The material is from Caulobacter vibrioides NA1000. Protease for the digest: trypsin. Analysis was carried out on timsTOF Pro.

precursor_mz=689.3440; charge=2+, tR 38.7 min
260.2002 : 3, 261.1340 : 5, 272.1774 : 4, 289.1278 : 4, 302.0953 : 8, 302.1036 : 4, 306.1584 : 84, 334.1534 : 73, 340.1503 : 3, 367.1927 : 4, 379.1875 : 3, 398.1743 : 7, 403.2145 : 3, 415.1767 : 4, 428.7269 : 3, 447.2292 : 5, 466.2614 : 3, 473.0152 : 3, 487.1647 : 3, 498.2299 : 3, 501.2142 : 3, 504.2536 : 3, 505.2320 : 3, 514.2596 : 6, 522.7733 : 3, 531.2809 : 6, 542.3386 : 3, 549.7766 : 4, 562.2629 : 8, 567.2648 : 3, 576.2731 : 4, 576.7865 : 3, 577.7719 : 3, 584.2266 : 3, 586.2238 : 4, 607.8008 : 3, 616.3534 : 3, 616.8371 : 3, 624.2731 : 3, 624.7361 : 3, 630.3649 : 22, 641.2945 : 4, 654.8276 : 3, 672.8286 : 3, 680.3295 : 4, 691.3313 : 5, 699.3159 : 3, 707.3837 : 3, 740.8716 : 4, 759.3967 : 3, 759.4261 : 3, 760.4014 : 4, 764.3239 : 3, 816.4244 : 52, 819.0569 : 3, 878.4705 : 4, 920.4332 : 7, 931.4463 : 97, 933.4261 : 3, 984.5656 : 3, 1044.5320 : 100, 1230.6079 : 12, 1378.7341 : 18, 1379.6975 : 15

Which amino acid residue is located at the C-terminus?
R (arginine).

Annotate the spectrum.
531.2809,y4+
630.3649,y5+
759.3967,y6+
816.4244,y7+
931.4463,y8+
1044.5320,y9+
522.7733,y9++
1230.6079,y10+
334.1534,b2+
562.2629,b4+
514.2596,y4-NH3+
306.1584,a2+
680.3295,p-H2O++
302.0953,int(DGE)

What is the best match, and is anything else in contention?
FWLDGEVQEVR (99%)

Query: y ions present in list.
y4, y5, y6, y7, y8, y9 and y10.

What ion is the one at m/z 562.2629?
It is b4+ at m/z 562.2629: the first 4 residues (FWLD), charge 1+.

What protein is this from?
Xanthine dehydrogenase small subunit (CCNA_02702, A0A0H3CB95), residues 7 to 17.

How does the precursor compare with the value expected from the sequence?
Against the calculated m/z of 689.3435, the error is +0.7 ppm.